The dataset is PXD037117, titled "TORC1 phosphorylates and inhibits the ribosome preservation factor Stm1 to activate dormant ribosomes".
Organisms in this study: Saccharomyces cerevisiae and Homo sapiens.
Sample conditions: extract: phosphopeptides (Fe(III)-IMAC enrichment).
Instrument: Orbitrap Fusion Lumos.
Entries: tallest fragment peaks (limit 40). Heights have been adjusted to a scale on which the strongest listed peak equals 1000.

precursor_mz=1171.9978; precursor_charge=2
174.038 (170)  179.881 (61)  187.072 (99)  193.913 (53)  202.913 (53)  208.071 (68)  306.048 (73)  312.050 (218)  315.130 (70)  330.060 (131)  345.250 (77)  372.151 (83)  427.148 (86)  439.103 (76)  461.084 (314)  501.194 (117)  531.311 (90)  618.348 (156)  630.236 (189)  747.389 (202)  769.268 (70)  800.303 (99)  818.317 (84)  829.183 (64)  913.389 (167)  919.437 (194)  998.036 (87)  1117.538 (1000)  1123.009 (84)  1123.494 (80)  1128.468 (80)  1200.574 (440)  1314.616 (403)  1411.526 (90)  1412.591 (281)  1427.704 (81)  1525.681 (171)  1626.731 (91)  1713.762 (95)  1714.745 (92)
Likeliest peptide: DAQGEESTINT(ph)PTGDESGEVVK (confidence 99%)
Modifications: phosphorylation on T11 | Calculated monoisotopic mass: 2341.9799 Da | Mass error: +0.5 ppm | Intensity explained: 72% | Observed mass: 2341.981 Da
Peak identities:
- 345.250: y3
- 531.311: y5
- 618.348: y6
- 747.389: y7
- 919.437: y9
- 1117.538: y11
- 1412.591: y13
- 1525.681: y14
- 1626.731: y15
- 1713.762: y16
- 187.072: b2
- 315.130: b3
- 372.151: b4
- 501.194: b5
- 630.236: b6
- 818.317: b8
- 1200.574: y12-98
- 1314.616: y13-98
- 1427.704: y14-98
- 800.303: b8-18
- 913.389: b9-18
- 1123.009: p-98^2
- 1123.494: p-98^2 isotope
- 1714.745: y16 isotope